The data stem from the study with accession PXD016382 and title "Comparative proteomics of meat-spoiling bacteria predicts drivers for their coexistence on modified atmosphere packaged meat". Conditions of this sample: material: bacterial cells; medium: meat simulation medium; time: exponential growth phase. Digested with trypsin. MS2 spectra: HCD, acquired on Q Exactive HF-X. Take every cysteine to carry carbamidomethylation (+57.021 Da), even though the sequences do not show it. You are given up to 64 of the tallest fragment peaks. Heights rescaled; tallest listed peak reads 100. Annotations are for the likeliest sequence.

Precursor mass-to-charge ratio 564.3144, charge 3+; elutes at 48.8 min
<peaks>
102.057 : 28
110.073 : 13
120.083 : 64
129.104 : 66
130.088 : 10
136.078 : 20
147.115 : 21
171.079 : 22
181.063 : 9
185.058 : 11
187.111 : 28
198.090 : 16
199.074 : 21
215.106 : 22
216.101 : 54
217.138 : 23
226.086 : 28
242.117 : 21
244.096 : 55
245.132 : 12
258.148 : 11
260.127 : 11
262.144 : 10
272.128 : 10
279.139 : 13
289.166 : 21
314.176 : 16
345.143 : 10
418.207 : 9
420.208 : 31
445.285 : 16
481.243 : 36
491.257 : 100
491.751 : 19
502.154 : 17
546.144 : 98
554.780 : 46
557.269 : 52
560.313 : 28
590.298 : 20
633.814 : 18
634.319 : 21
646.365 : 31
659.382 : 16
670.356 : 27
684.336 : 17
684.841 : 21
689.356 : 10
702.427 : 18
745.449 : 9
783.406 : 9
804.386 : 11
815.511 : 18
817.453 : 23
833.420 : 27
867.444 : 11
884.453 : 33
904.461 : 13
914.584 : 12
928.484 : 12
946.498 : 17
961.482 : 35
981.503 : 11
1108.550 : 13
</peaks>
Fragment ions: y1 +K at 147.115, y4 +GIQ at 445.285, y5 +D at 560.313, y6 +V at 659.382, y8 +GT at 817.453, y9 +E at 946.498, b6 at 646.365, y1-H2O at 129.104, y1-NH3 at 130.088, y2-NH3 at 258.148, y9-H2O at 928.484, immonium E at 102.057, immonium F at 120.083
Putative peptide: FKVGDVVEGTVDGIQK 0.90
Mass error: +16.3 ppm
Explained intensity: 22%
Backbone bonds with an ion: 7 of 15
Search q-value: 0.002
From protein: Putative RNA degradation protein putative phosphorylase or nucleotidyl transferase (BTBSAS_220002, A0A1D2KG50)
Apparently also in the isolation window: DVVLLQSGIGK, 2+, precursor 564.84. Ions: b2 at 215.106, b3 at 314.176, y7 at 702.427, y8 at 815.511, y9 at 914.584